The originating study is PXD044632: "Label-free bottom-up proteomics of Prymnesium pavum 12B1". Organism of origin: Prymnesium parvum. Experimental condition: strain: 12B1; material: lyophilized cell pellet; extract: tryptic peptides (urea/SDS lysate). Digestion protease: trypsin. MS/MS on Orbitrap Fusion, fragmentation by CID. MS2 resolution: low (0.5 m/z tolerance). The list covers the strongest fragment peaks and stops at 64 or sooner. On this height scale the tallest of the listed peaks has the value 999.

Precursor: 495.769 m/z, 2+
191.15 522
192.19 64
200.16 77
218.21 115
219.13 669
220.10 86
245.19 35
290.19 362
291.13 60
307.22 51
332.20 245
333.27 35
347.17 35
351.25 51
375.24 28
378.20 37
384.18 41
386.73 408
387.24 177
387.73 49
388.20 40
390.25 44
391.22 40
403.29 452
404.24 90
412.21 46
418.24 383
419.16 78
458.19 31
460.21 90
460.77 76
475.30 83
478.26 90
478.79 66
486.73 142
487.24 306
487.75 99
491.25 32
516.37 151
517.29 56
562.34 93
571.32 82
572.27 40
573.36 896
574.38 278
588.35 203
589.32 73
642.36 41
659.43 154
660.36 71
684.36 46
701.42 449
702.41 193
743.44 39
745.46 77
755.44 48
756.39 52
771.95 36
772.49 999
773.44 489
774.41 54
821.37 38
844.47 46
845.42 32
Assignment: AFAQGLANAK, secure
Formula: C44H71N13O13
Matched intensity: 79%
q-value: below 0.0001
Protein: Ribosome biogenesis protein NOP53 (AB1Y20_013265, A0AB34IL11)
Position in protein: 180-189
Protein's organism: Prymnesium parvum
Precursor neutral mass: 989.523 Da
Fragment ions: y2 (218.21); y3 (332.20); y4 (403.29); y5 (516.37); y6 (573.36); y7 (701.42); y7 2+ (351.25); y8 (772.49); y8 2+ (386.73); y9 2+ (460.21); b2 (219.13); b3 (290.19); b4 (418.24); b5 (475.30); b6 (588.35); b7 (659.43); b9 (844.47); y2-H2O (200.16); y7-NH3 (684.36); b5-NH3 (458.19); b6-NH3 (571.32); b7-NH3 (642.36); b8-NH3 (756.39); a2 (191.15); a4 (390.25); a8 (745.46); precursor-H2O 2+ (487.24); y4 M+1 (404.24); b4 M+1 (419.16); y5 M+1 (517.29); b6-NH3 M+1 (572.27); y6 M+1 (574.38); b6 M+1 (589.32); b7 M+1 (660.36); y7 M+1 (702.41); b9 M+1 (845.42)